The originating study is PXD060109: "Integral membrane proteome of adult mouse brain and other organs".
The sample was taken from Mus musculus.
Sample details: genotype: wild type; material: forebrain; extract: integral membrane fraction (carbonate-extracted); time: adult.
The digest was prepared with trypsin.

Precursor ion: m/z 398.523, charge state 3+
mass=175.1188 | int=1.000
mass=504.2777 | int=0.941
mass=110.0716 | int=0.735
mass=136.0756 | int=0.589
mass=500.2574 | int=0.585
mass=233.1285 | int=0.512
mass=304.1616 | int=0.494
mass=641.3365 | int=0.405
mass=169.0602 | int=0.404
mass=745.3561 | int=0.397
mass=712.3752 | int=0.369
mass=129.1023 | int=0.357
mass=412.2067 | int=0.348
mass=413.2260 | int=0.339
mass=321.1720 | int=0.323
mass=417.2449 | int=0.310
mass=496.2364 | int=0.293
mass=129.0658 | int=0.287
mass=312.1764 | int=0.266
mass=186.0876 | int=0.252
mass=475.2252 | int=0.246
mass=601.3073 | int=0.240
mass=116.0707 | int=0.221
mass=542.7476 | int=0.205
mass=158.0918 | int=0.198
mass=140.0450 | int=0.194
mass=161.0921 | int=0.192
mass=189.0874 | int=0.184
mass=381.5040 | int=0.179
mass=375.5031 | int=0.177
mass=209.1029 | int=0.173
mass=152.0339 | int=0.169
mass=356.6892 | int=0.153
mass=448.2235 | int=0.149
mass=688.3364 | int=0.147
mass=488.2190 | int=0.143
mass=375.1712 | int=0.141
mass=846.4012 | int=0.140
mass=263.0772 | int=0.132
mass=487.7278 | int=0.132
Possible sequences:
#1 PYSTGSTSTHR (high, 99%)
Mods: none | Chemical formula: C49H76N16O19 | Theoretical neutral mass: 1192.5473 Da | Intensity explained: 45% | Cleavages seen: 8 of 10 | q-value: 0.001 | Measured neutral mass: 1192.547 Da | Residues the ladder does not order: P1-S3
Assignments: 110.07 imm H, 136.08 imm Y, 158.09 y1-NH3, 161.09 internal ST-CO, 175.12 y1, 189.09 internal ST, 233.13 a2, 312.18 y2, 413.23 y3, 488.22 b5-H2O, 500.26 y4, 601.31 y5, 688.34 y6, 745.36 y7, 846.40 y8